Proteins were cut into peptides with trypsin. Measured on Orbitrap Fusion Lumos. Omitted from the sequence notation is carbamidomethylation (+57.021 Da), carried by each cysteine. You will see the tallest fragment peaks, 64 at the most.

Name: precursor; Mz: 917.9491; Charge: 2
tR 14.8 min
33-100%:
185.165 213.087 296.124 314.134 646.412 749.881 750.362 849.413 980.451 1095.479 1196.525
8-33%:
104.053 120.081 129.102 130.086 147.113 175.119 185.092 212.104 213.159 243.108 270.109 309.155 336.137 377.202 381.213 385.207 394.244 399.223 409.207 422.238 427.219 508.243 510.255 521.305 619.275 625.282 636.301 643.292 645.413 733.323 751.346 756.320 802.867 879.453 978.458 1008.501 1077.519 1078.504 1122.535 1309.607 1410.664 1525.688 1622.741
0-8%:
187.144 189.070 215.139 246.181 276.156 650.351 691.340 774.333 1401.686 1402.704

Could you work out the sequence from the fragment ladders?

With a charge of 2+, the precursor at m/z 917.9491 amounts to 1833.884 Da as a neutral molecule.

The y series goes from the C-terminus, and its starting value is water plus a proton (19.018):
y1 147.113: +128.095 = K
y2 276.156: +129.043 = E
y3 377.202: +101.046 = T
y4 508.243: +131.041 = M
y5 636.301: +128.058 = Q
y7 849.413: +213.112 = tentatively G + R, or N + V, order unknown
y8 980.451: +131.038 = M
y9 1095.479: +115.028 = D
y10 1196.525: +101.046 = T
y11 1309.607: +113.082 = L/I
y12 1410.664: +101.057 = T
y13 1525.688: +115.024 = D
y14 1622.741: +97.053 = P
Last y ion to MH+: 212.15 = tentatively L/I + V, order unknown

Sequence with mass gaps: [212.15 Da]PDTLTDM[213.112 Da]QMTEK. I and L are not distinguished.

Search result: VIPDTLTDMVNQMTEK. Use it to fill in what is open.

Gap 212.15 -> VI (212.152)
Gap 213.112 -> VN (213.111)
The whole peptide comes to 1833.885 Da, against 1833.884 measured.

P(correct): 0.99
Identified fragments: y1 (147.113); y2 (276.156); y3 (377.202); y4 (508.243); y5 (636.301); y7 (849.413); y8 (980.451); y9 (1095.479); y10 (1196.525); y11 (1309.607); y12 (1410.664); y13 (1525.688); y14 (1622.741); b2 (213.159); y1-H2O (129.102); y1-NH3 (130.086); y5-NH3 (619.275); y6-NH3 (733.323); y14-H2O²⁺ (802.867); a2 (185.165); internal PDT-H2O (296.124); internal PDT (314.134); internal IPDT (427.219); internal PDTLTD (643.292); imm M (104.053)